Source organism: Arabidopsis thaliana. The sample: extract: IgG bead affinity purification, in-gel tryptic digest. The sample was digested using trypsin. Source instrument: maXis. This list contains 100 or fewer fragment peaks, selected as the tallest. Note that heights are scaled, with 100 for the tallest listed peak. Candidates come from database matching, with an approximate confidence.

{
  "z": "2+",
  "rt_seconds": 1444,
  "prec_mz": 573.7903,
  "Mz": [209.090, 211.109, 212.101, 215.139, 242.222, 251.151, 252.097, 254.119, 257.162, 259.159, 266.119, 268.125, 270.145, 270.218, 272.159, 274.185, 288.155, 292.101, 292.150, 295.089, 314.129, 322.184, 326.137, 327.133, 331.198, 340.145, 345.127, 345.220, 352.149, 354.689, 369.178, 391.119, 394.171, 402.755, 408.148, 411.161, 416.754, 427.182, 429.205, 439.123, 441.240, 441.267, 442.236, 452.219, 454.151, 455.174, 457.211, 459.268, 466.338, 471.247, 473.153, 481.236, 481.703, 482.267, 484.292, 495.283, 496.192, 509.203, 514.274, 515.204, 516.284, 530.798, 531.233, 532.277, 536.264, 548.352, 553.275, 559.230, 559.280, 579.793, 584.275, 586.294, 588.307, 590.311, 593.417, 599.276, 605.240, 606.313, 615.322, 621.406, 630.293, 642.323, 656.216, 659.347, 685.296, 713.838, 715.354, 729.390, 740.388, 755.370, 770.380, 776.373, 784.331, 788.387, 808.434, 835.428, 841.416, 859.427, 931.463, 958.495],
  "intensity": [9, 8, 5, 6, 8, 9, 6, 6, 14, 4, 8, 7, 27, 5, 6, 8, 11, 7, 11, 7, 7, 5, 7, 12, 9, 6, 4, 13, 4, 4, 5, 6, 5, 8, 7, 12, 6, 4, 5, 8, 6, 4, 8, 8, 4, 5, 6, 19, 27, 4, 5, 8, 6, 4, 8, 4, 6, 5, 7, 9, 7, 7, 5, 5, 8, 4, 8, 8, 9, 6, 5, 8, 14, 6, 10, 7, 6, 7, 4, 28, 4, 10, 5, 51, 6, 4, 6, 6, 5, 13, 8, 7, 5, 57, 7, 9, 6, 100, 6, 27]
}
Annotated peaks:
y(2)-NH3	257.162
b(3)-H2O	270.145
internal TVA	272.159
y(2)	274.185
b(3)	288.155
y(3)	345.220
y(4)-NH3	442.236
y(4)	459.268
y(5)	588.307
y(6)-NH3	642.323
y(6)	659.347
y(7)-H2O	770.380
y(7)	788.387
y(8)-H2O	841.416
y(8)	859.427
y(9)	958.495
Proposed sequence: STVAEAENAVR (secure, 99%)
Modifications: none
Elemental formula: C46H79N15O19
Precursor error: -1.4 ppm
Explained intensity: 39%
Backbone bonds with an ion: 8 of 10
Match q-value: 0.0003
Measured neutral mass: 1145.566 Da